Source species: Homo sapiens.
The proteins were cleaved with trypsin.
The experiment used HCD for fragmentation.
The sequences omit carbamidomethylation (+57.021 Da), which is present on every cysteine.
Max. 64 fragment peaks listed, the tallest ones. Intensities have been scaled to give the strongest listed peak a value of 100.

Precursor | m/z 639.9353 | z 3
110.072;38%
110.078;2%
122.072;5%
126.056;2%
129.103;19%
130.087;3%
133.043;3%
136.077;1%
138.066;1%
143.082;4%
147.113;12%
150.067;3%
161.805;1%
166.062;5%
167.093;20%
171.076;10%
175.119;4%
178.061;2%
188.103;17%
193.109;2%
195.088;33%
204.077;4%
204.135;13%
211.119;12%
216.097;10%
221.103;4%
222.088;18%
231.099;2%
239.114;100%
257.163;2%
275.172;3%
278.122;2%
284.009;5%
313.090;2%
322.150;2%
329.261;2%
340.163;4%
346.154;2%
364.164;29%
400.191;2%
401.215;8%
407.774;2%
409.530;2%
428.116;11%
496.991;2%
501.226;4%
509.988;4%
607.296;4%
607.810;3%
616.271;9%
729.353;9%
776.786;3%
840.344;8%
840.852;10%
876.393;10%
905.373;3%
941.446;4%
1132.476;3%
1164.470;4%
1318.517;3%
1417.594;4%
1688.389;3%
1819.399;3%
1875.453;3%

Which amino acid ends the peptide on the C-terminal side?
Lysine, i.e. K.

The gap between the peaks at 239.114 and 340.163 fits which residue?
Spacing 101.049 -> threonine (T), residue mass 101.048.

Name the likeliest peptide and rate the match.
THTEERPYECNHCGK
How sure: 0.99

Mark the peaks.
m/z 239.114: b2
m/z 110.072: imm H
m/z 364.164: y3
m/z 129.103: y1-H2O
m/z 204.135: y2
m/z 211.119: a2
m/z 147.113: y1
m/z 840.852: y13²⁺ M+1
m/z 840.344: y13²⁺
m/z 1164.470: y9
m/z 221.103: b2-H2O
m/z 340.163: b3
m/z 501.226: y4
m/z 1417.594: b11
m/z 130.087: y1-NH3
m/z 133.043: imm C(cam)
m/z 346.154: y3-H2O
m/z 322.150: b3-H2O
m/z 231.099: internal-TE
m/z 136.077: imm Y